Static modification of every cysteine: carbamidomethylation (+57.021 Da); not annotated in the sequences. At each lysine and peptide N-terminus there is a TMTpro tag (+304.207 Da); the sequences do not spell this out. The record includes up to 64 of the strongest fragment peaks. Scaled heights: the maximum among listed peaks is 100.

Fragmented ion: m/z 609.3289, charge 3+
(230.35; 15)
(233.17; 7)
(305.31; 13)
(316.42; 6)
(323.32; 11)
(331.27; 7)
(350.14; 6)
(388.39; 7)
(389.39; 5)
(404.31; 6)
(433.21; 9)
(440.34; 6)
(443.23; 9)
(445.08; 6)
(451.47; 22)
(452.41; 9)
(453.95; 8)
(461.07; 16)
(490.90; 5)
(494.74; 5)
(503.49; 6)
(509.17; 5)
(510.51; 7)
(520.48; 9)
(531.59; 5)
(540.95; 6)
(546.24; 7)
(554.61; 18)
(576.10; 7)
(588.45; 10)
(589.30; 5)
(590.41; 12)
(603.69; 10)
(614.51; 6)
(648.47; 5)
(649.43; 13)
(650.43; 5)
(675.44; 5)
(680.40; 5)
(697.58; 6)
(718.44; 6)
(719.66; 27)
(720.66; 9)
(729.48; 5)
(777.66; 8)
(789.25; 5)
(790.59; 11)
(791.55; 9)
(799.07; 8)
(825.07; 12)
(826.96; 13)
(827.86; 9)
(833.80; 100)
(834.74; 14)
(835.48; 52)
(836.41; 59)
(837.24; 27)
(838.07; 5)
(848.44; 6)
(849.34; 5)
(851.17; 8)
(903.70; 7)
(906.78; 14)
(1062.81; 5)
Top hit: QSEQELAYLERR, very high
Modified residues: only the fixed ones
Formula: C72[13C]7H129N21[15N]2O26
Calculated monoisotopic mass: 1824.9655 Da
Precursor error: -0.3 ppm
Bonds covered: 7 of 11
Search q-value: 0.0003
From protein: RNA binding motif protein 6 (Rbm6, S4R1W5)
Protein positions: 987-998
Precursor neutral mass: 1824.965 Da
Residues the ladder does not order: A7-E10
Fragment annotation: 461.07 = y7++, 906.78 = b5, 649.43 = b3, 603.69 = parent-H2O+++, 520.48 = b2, 433.21 = b1, 453.95 = b5++, 777.66 = b4, 331.27 = y2, 510.51 = b6++, 697.58 = y11++, 718.44 = y5-H2O, 404.31 = y6++, 650.43 = b3 isotope

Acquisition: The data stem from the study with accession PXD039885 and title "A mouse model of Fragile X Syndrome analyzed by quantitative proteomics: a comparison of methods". The sample was prepared from Mus musculus. Cryopulverized cerebellum lysed by sonication, DTT/CAA, SP3 cleanup and on-bead Trypsin/LysC digestion; TMTpro labeling and high pH reverse phase fractionation; EASY-nLC 1200, 50 cm EASY-Spray column, Orbitrap Eclipse with MS2, SPS-MS3 or RTS-MS3 acquisition. Conditions of this sample: material: cerebellum; tmt mix: wild type and Fmr1 knockout. enzyme=trypsin. MS instrument: Orbitrap Eclipse | fragmentation: HCD. Expect fragment mass errors of up to 0.5 m/z.